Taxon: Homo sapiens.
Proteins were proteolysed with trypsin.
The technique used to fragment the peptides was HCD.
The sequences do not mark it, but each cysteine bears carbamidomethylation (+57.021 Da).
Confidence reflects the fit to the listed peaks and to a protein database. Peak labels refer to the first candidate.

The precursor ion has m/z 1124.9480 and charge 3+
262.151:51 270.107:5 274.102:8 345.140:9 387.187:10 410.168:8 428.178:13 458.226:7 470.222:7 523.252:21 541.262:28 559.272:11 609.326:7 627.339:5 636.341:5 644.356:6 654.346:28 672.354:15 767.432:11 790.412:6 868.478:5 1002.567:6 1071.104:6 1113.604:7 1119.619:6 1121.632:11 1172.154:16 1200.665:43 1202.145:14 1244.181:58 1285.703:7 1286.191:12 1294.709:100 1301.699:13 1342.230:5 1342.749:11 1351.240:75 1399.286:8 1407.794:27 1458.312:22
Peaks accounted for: y2 +SR (262.151); y8 (790.412); y10 +LV (1002.567); y13 +GIE (1301.699); y21++ (1071.104); y23++ +TT (1172.154); y24++ +G (1200.665); y25++ +S (1244.181); y26++ +T (1294.709); y27++ +L (1351.240); y28++ +L (1407.794); y29++ +T (1458.312); b4 (387.187); b5 +A (458.226); b6 +T (559.272); b7 +L (672.354); b23++ (1121.632); y11-H2O (1113.604); y26-H2O++ (1285.703); y26-NH3++ (1286.191); y27-H2O++ (1342.230); y27-NH3++ (1342.749); y28-NH3++ (1399.286); b6-H2O (541.262); b7-H2O (654.346); b8-H2O (767.432); b9-H2O (868.478); internal-SAD (274.102); internal-SADA (345.140)
Putative peptide: LSADATLLTSGTTATVALLRDGIELVVASVGDSR - fairly high
Modified residues: none | Elemental formula: C144H250N40O52 | Mass error: +2.2 ppm | Share of listed intensity explained: 87% | Cleavages seen: 14 of 33 | Protein match: Protein phosphatase Mn(2+)-dependent 1K (PPM1K, Q8N3J5) | Protein positions: 177-210 | Protein's organism: Homo sapiens | Neutral mass: 3371.822 Da